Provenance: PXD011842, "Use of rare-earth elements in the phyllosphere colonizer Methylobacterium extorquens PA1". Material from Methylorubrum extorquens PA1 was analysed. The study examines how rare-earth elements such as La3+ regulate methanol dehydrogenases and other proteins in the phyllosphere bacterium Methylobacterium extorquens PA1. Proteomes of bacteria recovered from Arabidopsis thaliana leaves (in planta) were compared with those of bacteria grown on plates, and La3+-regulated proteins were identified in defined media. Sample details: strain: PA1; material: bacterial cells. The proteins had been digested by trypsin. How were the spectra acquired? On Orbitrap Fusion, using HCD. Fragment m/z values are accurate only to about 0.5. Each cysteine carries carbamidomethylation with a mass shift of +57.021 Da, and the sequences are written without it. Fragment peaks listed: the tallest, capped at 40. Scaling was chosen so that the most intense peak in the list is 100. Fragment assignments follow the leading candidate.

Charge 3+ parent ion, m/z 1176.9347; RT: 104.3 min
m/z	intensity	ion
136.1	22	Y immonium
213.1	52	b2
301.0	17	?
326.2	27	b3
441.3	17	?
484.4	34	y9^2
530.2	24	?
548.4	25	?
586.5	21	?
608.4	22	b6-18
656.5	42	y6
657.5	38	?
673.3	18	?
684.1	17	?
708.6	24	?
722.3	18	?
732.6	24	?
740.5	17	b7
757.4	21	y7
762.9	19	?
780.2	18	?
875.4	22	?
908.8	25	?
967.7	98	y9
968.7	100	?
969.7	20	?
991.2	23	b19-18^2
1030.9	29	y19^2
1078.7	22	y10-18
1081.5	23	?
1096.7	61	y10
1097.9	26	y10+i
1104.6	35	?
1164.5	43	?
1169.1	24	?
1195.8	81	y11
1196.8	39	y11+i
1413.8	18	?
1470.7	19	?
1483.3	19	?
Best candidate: IVLVNSNPATIMTDPDMADATYVEPITPEIVAK (confidence 90%)
Chemical formula: C156H254N36O52S2; Monoisotopic mass: 3527.7779 Da; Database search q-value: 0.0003; Taxon: Methylorubrum extorquens; Measured neutral mass: 3527.782 Da; Order not fixed by the main ion series: I1-V2, V4-N7, P8-D14, P15-Y22, P25-I26, P28-K33